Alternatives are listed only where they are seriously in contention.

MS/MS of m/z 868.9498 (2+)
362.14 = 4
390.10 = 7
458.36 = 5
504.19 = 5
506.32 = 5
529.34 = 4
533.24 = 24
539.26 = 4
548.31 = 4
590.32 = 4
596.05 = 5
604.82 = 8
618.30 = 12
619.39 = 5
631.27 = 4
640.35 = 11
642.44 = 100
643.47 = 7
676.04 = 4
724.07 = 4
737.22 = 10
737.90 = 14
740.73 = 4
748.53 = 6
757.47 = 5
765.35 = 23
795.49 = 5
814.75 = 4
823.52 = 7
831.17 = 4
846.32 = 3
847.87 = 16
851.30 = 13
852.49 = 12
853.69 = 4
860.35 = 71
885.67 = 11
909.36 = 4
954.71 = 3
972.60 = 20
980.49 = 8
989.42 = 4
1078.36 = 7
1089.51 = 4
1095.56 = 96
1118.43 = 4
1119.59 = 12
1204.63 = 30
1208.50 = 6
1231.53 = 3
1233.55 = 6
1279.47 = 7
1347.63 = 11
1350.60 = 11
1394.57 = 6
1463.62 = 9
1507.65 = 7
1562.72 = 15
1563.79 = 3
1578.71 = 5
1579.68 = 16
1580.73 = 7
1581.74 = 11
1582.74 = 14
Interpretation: (+229.16)-C(+57.02)NNFSGADLAALVR
Confidence in the match: 0.99
Matched intensity: 63%; Cleavages seen: 13 of 13; Protein's organism: Saccharomyces cerevisiae; Precursor neutral mass: 1735.885 Da
Fragment annotation:
458.36	y(4)
529.34	y(5)
642.44	y(6)
757.47	y(7)
885.67	y(9)
972.60	y(10)
1119.59	y(11)
1233.55	y(12)
1347.63	y(13)
390.10	b(1)
504.19	b(2)
618.30	b(3)
765.35	b(4)
909.36	b(6)
980.49	b(7)
1095.56	b(8)
1208.50	b(9)
1279.47	b(10)
1350.60	b(11)
1463.62	b(12)
1562.72	b(13)
362.14	a(1)
590.32	a(3)
737.22	a(4)
860.35	p-H2O^2
619.39	b(3)+i
643.47	y(6)+i
1563.79	b(13)+i

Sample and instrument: The sample was obtained from Saccharomyces cerevisiae. The sample: run type: fraction series; method: TMT 2-plex, multinotch SPS-MS3, Orbitrap Fusion; fraction: super-fraction 4. Expect fragment mass errors of up to 0.5 m/z.